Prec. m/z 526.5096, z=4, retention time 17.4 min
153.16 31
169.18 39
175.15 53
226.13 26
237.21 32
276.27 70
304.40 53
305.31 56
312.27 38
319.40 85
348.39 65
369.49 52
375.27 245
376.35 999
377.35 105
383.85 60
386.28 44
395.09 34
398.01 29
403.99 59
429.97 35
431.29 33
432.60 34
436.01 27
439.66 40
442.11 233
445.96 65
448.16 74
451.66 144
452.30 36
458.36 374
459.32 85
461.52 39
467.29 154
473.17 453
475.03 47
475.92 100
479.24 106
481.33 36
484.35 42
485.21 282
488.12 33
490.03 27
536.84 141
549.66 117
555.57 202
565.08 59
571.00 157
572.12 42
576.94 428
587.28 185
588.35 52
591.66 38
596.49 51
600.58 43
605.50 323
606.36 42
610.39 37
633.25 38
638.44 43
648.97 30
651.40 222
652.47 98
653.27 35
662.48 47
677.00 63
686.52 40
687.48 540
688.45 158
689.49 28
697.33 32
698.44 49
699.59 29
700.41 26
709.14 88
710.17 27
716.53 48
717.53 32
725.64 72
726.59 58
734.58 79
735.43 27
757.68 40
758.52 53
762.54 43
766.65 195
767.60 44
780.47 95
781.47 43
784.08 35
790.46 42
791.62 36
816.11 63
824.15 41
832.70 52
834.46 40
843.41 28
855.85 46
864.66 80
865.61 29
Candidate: (itraq8)-APVDNRDHNEEM(ox)VTR
Chance of being right: 99%
Modifications: an iTRAQ 8-plex tag on the N-terminus and oxidation on M12
Chemical formula: C78[13C]7H139N28[15N]O31S
Bond coverage: 10 of 14
Source protein: Secretogranin-1 (Chgb, O35314)
Cleavage: one end was not made by the enzyme
Order taken from the database: P2-V3, N5-D7, E11-M12
Peaks accounted for:
175.15	y1
276.27	y2
375.27	y3
376.35	b1
377.35	b1 M+1
442.11	b9+++
473.17	y11+++
485.21	b10+++
536.84	b7++
576.94	y14+++ or b12+++
605.50	b8++
651.40	y5
652.47	y5 M+1
687.48	b4
688.45	b4 M+1
709.14	y11++
766.65	y12++
780.47	y6
781.47	y6 M+1
864.66	y14++

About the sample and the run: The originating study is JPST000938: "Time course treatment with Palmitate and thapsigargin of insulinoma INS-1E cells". Organism: Rattus rattus. Sample details: material: INS-1E insulinoma cells; strain: INS-1E. Cleaved with trypsin. Which instrument and fragmentation? LTQ Orbitrap Velos and CID. The fragment scans are low resolution (about ±0.5 m/z).